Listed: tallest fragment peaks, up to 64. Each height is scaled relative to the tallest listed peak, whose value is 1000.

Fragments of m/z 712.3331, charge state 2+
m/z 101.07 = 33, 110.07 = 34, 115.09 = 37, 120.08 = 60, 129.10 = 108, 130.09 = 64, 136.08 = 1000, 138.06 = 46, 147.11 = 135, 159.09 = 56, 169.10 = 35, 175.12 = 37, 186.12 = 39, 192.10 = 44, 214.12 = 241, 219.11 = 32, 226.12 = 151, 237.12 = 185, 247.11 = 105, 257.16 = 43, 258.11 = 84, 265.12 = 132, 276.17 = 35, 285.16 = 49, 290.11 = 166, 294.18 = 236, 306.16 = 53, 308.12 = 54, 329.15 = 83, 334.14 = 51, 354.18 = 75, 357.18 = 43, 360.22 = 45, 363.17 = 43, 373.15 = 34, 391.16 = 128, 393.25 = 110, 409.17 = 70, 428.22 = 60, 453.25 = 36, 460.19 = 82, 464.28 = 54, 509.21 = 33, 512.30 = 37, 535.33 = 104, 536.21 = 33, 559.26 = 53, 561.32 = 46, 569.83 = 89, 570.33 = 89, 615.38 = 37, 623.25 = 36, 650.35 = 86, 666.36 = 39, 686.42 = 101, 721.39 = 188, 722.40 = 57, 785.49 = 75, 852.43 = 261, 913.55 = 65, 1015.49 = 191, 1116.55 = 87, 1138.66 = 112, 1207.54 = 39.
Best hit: GSYTYMADAAVFK (confidence 99%)
Modified residues: none; Formula: C65H94N14O20S; Calculated monoisotopic mass: 1422.6490 Da; Precursor error: +1.9 ppm; Backbone bonds with an ion: 10 of 12; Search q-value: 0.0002; Neutral mass: 1422.652 Da
Labelled peaks: 120.08 imm(F), 129.10 y1-H2O, 130.09 y1-NH3, 136.08 imm(Y), 147.11 y1, 237.12 internal YT-CO, 247.11 internal YT-H2O, 258.11 internal ADA, 265.12 internal YT, 276.17 y2-H2O, 290.11 b3-H2O, 294.18 y2, 308.12 b3, 329.15 internal ADAA, 357.18 internal DAAV, 391.16 b4-H2O, 393.25 y3, 409.17 b4, 464.28 y4, 535.33 y5, 650.35 y6, 721.39 y7, 852.43 y8, 1015.49 y9, 1116.55 y10
Likely co-fragmented peptide: GGVAPQQVAAAIAAAK, 2+, precursor 711.91. Ions: 214.12 b3, 285.16 b4, 360.22 y4, 615.38 y7, 686.42 y8, 785.49 y9, 913.55 y10, 1138.66 y12

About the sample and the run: Proteolysis was carried out with trypsin. Instrument used: Q Exactive.